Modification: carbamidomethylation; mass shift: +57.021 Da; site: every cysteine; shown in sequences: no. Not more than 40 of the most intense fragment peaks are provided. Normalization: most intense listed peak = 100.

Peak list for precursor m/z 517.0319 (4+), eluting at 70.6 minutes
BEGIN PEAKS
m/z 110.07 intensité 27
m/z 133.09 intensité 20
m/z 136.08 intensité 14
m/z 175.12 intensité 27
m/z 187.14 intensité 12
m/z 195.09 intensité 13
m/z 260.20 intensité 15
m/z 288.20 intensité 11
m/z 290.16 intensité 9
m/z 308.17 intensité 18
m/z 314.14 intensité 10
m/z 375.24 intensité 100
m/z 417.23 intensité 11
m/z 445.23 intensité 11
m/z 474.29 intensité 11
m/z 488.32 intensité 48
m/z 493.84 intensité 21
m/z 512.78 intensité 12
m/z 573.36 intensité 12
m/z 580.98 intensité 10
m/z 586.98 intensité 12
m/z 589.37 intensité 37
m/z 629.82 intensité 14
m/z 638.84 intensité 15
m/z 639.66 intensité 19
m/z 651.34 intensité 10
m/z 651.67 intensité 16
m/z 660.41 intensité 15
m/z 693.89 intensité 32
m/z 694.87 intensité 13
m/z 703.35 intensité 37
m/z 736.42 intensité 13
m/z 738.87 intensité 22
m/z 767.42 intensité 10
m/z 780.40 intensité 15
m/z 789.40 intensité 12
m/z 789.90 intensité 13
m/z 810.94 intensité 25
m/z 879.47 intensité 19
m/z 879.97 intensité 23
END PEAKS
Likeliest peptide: LGHHSFSVRPGTEATISIR
Match confidence: 99%
Mods: none
Formula: C90H145N29O27
Theoretical neutral mass: 2064.0865 Da
Intensity explained: 77%
Source protein: Epithelial sodium channel subunit delta (SCNN1D, P51172)
Residues: 502-520
Organism: Homo sapiens
Measured neutral mass: 2064.098 Da
Stretches of unproven order: G2-H3, S7-T12
Matched peaks: 110.07 (H immonium), 175.12 (y1), 195.09 (int. GH), 288.20 (y2), 290.16 (b3-H2O), 308.17 (b3), 375.24 (y3), 417.23 (a4), 445.23 (b4), 488.32 (y4), 512.78 (precursor-NH3 4+), 589.37 (y5), 629.82 (b12-H2O 2+), 638.84 (b12 2+), 651.34 (y18 3+), 651.67 (y18 3+ iso1), 660.41 (y6), 693.89 (y13 2+), 703.35 (b13 2+), 738.87 (b14 2+), 767.42 (y14 2+), 780.40 (b15-H2O 2+), 789.40 (b15 2+), 789.90 (b15 2+ iso1), 810.94 (y15 2+), 879.47 (y16 2+), 879.97 (y16 2+ iso1)

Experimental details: Species: Homo sapiens. Frag. method: HCD.